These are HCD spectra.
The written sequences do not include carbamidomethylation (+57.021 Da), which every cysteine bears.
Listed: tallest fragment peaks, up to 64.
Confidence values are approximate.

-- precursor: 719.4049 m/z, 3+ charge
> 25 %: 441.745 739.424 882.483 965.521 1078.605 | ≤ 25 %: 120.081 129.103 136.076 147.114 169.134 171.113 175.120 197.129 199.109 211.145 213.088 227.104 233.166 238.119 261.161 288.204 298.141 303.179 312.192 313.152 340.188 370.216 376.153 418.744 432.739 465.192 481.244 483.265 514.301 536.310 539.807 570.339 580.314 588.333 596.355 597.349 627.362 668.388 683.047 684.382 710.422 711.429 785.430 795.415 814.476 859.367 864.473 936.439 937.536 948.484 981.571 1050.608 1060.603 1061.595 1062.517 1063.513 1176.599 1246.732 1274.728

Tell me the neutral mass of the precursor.
With 1.00728 as the proton mass, (m/z − 1.00728) × 3 = 2155.193 Da.

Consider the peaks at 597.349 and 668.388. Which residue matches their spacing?
The step is 71.039; alanine (A) has residue mass 71.037 and matches it.

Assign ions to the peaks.
y1 +R at 175.12; y3 +GA at 303.18; y6 +PAV at 570.34; y7 +G at 627.36; y8 +G at 684.38; y9 +T at 785.43; y10 +P at 882.48; y10++ at 441.75; b6 at 597.35; b7 +A at 668.39; b8 +A at 739.42; b8++ at 370.22; b9++ +P at 418.74; b10 +E at 965.52; b10++ at 483.27; b11 +L at 1078.61; b11++ at 539.81; b12++ +P at 588.33; b13 +V at 1274.73; y10-H2O at 864.47; y10-H2O++ at 432.74; b11-H2O at 1060.60; a8 at 711.43; a11 at 1050.61; a13 at 1246.73; internal PV-CO at 169.13; internal GI at 171.11; internal PV at 197.13; internal PT at 199.11; internal LP at 211.15; internal PE at 227.10; internal APE at 298.14; internal PTGG at 313.15; internal PEL at 340.19; internal PTGGPA at 481.24; internal PELPV at 536.31

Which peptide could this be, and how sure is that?
RGIVNGAAPELPVPTGGPAVGAR
How sure: 0.99

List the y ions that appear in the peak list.
y1, y3, y6, y7, y8, y9 and y10.

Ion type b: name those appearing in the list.
b6, b7, b8, b9, b10, b11, b12 and b13.

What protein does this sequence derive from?
V-type proton ATPase subunit B, brain isoform (ATP6V1B2, P21281), residues 7 to 29.

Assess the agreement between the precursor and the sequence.
Since the calculated m/z is 719.4027, the error works out to +3.1 ppm.